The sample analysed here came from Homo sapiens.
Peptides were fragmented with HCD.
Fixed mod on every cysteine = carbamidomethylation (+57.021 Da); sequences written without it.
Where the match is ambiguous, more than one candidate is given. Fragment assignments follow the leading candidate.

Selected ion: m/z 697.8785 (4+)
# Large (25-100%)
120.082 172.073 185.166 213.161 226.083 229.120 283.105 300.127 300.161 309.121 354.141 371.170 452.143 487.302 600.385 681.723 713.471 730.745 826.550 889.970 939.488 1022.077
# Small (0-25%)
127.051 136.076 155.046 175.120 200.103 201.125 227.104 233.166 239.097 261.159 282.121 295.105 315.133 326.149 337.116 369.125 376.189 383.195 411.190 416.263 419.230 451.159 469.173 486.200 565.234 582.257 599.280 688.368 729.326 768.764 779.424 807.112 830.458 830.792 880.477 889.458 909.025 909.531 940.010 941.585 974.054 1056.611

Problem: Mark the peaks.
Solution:
F immonium: 120.082
b2-NH3: 155.046
b2: 172.073
y1: 175.120
QA internal: 200.103
DL-CO internal: 201.125
PE internal: 227.104
DL internal: 229.120
LF-CO internal: 233.166
LF internal: 261.159
b3-H2O: 282.121
b3-NH3: 283.105
b3: 300.127
QAD internal: 315.133
b4-NH3: 354.141
b4: 371.170
DLF internal: 376.189
y3: 416.263
b5-NH3: 469.173
b5: 486.200
y4: 487.302
b6-NH3: 582.257
b6: 599.280
y5: 600.385
y18³⁺: 681.723
y6: 713.471
b7-NH3: 729.326
y19³⁺: 730.745
y7: 826.550
y22³⁺: 830.458
y22³⁺ M+1: 830.792
y16²⁺: 909.025
y8: 941.585
y18²⁺: 1022.077
y9: 1056.611

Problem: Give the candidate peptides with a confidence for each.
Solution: GNQADLFPEGTIRPVHDDILIAQLR
Posterior probability: 99%

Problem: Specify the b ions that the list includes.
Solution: b2, b3, b4, b5 and b6.

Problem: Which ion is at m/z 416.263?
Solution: m/z 416.263 = y3; the last 3 residues (QLR), charge 1+.